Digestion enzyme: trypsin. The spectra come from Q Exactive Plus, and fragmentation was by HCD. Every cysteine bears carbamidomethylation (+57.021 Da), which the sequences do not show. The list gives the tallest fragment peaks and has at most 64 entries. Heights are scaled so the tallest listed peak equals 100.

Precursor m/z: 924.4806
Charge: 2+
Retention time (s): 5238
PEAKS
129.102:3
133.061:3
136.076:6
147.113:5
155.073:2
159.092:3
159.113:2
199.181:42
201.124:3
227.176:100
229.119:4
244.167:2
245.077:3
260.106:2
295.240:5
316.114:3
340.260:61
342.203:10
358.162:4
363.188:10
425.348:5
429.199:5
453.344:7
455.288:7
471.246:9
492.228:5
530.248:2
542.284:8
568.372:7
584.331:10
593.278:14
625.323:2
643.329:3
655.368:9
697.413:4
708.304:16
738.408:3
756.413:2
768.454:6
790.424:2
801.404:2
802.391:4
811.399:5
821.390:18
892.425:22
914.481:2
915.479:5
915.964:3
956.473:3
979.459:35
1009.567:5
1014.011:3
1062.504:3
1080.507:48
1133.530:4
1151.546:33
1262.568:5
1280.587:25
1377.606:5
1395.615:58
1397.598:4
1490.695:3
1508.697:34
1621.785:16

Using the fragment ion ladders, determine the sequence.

The precursor is at m/z 924.4806, its charge is 2+, and its neutral mass is 1846.947 Da.

y ions in order from the C-terminus, measured from water plus a proton (19.018):
y1 147.113: +128.095 = K
y3 363.188: +216.075 = possibly D + T, or E + S (order not shown)
y4 492.228: +129.040 = E
y5 593.278: +101.050 = T
y6 708.304: +115.026 = D
y7 821.390: +113.086 = L/I
y8 892.425: +71.035 = A
y9 979.459: +87.034 = S
y10 1080.507: +101.048 = T
y11 1151.546: +71.039 = A
y12 1280.587: +129.041 = E
y13 1395.615: +115.028 = D
y14 1508.697: +113.082 = L/I
y15 1621.785: +113.088 = L/I
From: last y ion; to: whole peptide (MH+); difference: 226.17 = a mass that would fit L/I + L/I

b ions, from the N-terminus, starting at a proton (1.007):
b2 227.176: +226.169 = a mass that would fit L/I + L/I
b3 340.260: +113.084 = L/I
b4 453.344: +113.084 = L/I
b5 568.372: +115.028 = D
b6 697.413: +129.041 = E
b7 768.454: +71.041 = A

Partial sequence: {226.169}LLDEATSALDTE{216.075}K. Mass does not tell L from I, so L stands for either.

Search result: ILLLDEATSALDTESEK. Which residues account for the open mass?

IL accounts for the 226.169 gap (calc. 226.168).
SE accounts for the 216.075 gap (calc. 216.075).
Total: 1846.941 Da calculated, 1846.947 Da from the precursor.

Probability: 0.99
Fragment assignments: 129.102 y1-H2O, 147.113 y1, 199.181 a2, 201.124 int. LD-CO, 227.176 b2, 229.119 int. LD, 245.077 int. DE, 316.114 int. DEA, 340.260 b3, 342.203 int. LLD, 358.162 int. LDE, 363.188 y3, 425.348 a4, 429.199 int. LDEA, 453.344 b4, 455.288 int. LLLD, 471.246 int. LLDE, 492.228 y4, 568.372 b5, 593.278 y5, 697.413 b6, 708.304 y6, 768.454 b7, 802.391 y15-H2O(2+), 811.399 y15(2+), 821.390 y7, 892.425 y8, 915.479 prec-H2O(2+), 915.964 prec-NH3(2+), 979.459 y9, 1009.567 b10-H2O, 1062.504 y10-H2O, 1080.507 y10, 1133.530 y11-H2O, 1151.546 y11, 1262.568 y12-H2O, 1280.587 y12, 1377.606 y13-H2O, 1395.615 y13, 1490.695 y14-H2O, 1508.697 y14, 1621.785 y15